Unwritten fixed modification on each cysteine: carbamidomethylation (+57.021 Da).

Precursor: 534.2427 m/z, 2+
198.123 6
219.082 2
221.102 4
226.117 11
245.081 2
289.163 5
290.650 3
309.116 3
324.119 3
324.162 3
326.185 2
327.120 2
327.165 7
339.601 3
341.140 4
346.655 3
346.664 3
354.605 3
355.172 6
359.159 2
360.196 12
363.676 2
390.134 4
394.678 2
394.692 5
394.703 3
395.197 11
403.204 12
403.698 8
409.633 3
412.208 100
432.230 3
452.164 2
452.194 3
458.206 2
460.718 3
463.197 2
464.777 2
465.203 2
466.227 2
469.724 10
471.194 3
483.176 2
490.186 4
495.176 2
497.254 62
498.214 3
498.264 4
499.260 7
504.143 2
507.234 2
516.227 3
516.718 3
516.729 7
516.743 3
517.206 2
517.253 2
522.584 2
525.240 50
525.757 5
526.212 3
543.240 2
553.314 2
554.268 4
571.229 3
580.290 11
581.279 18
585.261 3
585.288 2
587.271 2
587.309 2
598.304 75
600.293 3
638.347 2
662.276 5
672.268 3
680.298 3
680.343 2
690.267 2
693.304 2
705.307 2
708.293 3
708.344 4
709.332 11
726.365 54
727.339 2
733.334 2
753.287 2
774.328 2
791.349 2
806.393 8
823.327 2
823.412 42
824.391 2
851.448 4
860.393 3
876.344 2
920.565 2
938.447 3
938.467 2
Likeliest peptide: EDPQTHANR
Confidence: 99%
Modified residues: none; Monoisotopic mass: 1066.4792 Da; Explained intensity: 72%; Bonds covered: 7 of 8; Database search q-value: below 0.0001; Protein's organism: Homo sapiens; Measured neutral mass: 1066.471 Da
Peak identities:
ion	m/z
PQ-CO internal	198.123
PQ internal	226.117
b2+	245.081
y2+	289.163
y5-H2O++	290.650
b3-H2O+	324.119
PQT internal	327.165
y6-NH3++	355.172
y3+	360.196
y7-H2O++	403.204
y7-NH3++	403.698
y7++	412.208
y8-H2O++	460.718
y8++	469.724
y4+	497.254
parent-H2O++	525.240
a5+	543.240
b5+	571.229
y5-H2O+	580.290
y5-NH3+	581.279
y5+	598.304
a6+	680.298
b6+	708.293
y6-H2O+	708.344
y6-NH3+	709.332
y6+	726.365
y7-NH3+	806.393
y7+	823.412
b8-NH3+	876.344
y8+	938.447

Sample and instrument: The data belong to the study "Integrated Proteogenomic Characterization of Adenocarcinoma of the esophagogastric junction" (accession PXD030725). Sample species: Homo sapiens. Sample conditions: material: esophagogastric junction tissue. Protein cleavage by trypsin. The instrument used was autoflex.